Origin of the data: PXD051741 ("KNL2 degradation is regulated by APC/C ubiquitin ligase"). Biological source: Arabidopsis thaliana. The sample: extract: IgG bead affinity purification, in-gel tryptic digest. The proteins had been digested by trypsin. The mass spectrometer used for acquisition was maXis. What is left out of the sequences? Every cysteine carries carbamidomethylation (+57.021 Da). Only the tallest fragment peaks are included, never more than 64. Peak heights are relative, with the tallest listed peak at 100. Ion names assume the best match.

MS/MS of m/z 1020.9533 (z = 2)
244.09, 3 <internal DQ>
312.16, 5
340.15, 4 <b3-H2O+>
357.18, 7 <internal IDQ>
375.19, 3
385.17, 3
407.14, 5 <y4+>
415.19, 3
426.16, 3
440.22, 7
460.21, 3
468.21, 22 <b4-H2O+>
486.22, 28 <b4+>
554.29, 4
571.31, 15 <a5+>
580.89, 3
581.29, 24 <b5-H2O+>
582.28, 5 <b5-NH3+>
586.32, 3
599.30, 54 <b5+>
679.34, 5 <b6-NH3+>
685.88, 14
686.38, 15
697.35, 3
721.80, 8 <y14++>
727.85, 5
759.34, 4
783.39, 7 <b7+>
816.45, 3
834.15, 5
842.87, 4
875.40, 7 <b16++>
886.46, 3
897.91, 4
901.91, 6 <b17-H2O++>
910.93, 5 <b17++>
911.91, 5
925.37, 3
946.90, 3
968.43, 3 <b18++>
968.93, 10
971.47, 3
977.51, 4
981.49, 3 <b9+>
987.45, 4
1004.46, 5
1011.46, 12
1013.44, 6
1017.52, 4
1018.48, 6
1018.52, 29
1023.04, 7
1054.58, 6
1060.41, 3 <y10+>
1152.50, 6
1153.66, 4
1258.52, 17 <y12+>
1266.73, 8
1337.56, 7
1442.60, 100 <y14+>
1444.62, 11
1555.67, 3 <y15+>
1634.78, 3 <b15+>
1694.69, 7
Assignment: EIDQLPSPTSSNHDLDADS (90%)
PTMs: none
Molecular formula: C83H129N23O37
Monoisotopic mass: 2039.8920 Da
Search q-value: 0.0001
Stretches of unproven order: E1-Q4, P6-S7, P8-T9, S10-L15